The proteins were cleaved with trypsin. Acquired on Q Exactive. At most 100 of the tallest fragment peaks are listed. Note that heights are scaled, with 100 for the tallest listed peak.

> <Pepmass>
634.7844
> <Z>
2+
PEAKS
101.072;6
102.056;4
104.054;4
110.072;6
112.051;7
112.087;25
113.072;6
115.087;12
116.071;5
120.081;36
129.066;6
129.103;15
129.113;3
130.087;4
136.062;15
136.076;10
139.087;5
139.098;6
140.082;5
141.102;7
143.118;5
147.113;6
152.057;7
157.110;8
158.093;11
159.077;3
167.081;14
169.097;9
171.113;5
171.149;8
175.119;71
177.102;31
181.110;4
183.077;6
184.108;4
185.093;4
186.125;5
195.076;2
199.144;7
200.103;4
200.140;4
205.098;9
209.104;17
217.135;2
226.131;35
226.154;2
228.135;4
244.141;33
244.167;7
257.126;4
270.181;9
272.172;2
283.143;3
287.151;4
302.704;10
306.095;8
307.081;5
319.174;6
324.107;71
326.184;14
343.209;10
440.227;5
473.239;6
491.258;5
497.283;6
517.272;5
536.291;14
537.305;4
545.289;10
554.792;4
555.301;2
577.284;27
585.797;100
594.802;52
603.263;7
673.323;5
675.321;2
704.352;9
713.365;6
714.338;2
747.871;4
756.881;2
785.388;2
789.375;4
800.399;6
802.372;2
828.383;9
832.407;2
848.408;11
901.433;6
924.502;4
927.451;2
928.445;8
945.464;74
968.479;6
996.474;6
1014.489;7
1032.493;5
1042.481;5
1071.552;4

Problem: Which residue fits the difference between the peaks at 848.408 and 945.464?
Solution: The spacing of 97.056 matches proline (P), whose residue mass is 97.053.

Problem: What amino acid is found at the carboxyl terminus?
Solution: The residue is arginine (R).

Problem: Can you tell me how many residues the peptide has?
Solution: A total of 10 residues.

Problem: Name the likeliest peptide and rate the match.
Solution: RS(ph)PPMYNPAR (secure, 99%)

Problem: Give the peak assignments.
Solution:
| m/z | ion |
|---|---|
| 104.054 | imm M |
| 112.087 | imm R-NH3 |
| 129.113 | a1+ |
| 136.076 | imm Y |
| 141.102 | int. PA-CO |
| 157.110 | y1-H2O+ |
| 158.093 | y1-NH3+ |
| 169.097 | int. PA |
| 175.119 | y1+ |
| 226.131 | b2-H3PO4+ |
| 306.095 | b2-H2O+ |
| 307.081 | b2-NH3+ |
| 324.107 | b2+ |
| 326.184 | y3-NH3+ |
| 343.209 | y3+ |
| 440.227 | y4-NH3+ |
| 473.239 | y8++ |
| 585.797 | parent-H3PO4++ |
| 603.263 | int. PPMYN |
| 714.338 | b6-H3PO4+ |
| 828.383 | b7-H3PO4+ |
| 848.408 | y7+ |
| 945.464 | y8+ |
| 996.474 | b9-H3PO4+ |
| 1014.489 | y9-H3PO4+ |